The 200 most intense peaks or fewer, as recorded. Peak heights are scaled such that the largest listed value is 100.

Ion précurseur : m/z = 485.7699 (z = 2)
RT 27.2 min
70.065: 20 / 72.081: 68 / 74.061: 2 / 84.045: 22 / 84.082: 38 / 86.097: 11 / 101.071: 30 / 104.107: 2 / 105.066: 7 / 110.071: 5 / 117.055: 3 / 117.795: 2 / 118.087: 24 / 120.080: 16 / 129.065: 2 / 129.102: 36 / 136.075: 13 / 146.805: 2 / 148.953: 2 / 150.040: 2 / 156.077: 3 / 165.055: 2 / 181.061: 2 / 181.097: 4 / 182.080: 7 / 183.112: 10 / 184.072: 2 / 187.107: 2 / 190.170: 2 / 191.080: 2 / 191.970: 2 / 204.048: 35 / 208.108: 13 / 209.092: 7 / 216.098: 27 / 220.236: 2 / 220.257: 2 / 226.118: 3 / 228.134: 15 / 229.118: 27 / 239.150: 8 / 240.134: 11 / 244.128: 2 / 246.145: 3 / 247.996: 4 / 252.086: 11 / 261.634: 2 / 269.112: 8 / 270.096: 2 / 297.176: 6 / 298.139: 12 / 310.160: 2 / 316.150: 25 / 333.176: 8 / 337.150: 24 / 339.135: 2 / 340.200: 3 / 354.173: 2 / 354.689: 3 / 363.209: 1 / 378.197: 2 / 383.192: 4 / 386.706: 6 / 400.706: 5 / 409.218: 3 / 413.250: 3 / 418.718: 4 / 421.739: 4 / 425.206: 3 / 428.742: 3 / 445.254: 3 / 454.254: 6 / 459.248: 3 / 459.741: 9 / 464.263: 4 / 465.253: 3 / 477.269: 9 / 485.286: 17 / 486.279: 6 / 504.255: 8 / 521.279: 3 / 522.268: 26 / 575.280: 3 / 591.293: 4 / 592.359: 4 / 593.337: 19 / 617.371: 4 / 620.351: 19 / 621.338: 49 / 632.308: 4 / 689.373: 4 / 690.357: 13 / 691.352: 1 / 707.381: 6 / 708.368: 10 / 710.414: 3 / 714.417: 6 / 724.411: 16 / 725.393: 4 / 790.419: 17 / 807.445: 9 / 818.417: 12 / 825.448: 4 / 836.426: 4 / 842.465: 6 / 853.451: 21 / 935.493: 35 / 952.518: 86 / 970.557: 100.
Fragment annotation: immonium V 72.081, b6-NH3 621.338, immonium K-NH3 84.082, a1 101.071, y2-NH3 229.118, b5-NH3 522.268, y3-NH3 316.150, y1 118.087, b3-NH3 337.150, immonium Q-NH3 84.045, b8 853.451, immonium P 70.065, b6-H2O 620.351, y2-H2O 228.134, b2-H2O 208.108, b7-NH3 708.368, y3 333.176, b2-NH3 209.092, b7-H2O 707.381, y8 842.465, b4-H2O 464.263, b7 725.393, y8++ 421.739, b8-NH3 836.426, y8-NH3 825.448, b8-NH3++ 418.718, b5-H2O 521.279, b2 226.118, y2 246.145, b7-NH3++ 354.689, internal QKGV 413.250, b5-NH3++ 261.634, b3 354.173, internal GVS 244.128
Proposed peptides:
  QPQKGVSQV	99%
Modifications: none
Calculated mass: 969.5243 Da
Error: +0.9 ppm
Organism: Homo sapiens

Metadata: Origin (species): Homo sapiens. Tissue or cell lysis in CHAPS buffer, MHC I immunoprecipitation with W6/32 antibody beads, acid elution, C18 stage-tip peptide isolation; nanoLC-MS/MS on Orbitrap (Q Exactive HF / HF-X), positive mode, data-dependent acquisition. Recorded for this sample: extract: MHC class I immunoprecipitated peptides. Enzyme: none (no digestion step).